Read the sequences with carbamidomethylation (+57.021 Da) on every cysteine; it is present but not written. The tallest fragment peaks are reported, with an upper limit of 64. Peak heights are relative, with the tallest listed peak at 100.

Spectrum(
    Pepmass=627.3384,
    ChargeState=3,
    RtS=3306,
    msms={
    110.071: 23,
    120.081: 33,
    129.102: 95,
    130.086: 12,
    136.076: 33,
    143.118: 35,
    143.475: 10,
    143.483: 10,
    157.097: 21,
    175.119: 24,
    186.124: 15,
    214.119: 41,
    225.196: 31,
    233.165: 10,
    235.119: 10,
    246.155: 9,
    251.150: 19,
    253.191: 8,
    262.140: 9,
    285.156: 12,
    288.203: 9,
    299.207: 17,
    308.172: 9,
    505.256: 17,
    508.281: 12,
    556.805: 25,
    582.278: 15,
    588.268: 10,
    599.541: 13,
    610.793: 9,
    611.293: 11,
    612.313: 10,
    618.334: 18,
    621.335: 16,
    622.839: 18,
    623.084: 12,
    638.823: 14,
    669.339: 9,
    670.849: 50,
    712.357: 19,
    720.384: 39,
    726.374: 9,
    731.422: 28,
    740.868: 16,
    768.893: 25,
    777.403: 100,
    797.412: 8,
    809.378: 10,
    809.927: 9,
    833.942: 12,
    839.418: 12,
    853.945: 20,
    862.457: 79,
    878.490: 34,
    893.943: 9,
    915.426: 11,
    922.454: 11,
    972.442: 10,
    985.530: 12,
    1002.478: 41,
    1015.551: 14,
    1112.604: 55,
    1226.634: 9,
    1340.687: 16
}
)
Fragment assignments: y2 = 246.16 | y4 = 505.26 | y5 = 618.33 | y6 = 731.42 | y7 = 878.49 | y8 = 1015.55 | y8++ = 508.28 | y9 = 1112.60 | y9++ = 556.81 | y10 = 1226.63 | y11 = 1340.69 | y11++ = 670.85 | y12++ = 720.38 | y13++ = 777.40 | y14++ = 833.94 | y15++ = 862.46 | b2 = 157.10 | b3 = 214.12 | y13-NH3++ = 768.89 | y15-NH3++ = 853.95 | a2 = 129.10 | a3 = 186.12 | precursor-H2O+++ = 621.34 | int(PH) = 235.12 | int(GLN) = 285.16 | imm(H) = 110.07 | imm(F) = 120.08
Candidate: GVGLNVNNPHFLIMQGR(+14.02)
ID confidence: tentative
Observed mass: 1878.993 Da

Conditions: The origin of the sample is Caenorhabditis elegans. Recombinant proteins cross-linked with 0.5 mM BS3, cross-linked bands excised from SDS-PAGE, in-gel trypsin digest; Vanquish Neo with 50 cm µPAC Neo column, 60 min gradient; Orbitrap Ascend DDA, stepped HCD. The sample: treatment: BS3 cross-linking; dose: 0.5 mM BS3; extract: in-gel trypsin digest of cross-linked bands. Proteins were proteolysed with trypsin. The measurements were made on Orbitrap Ascend.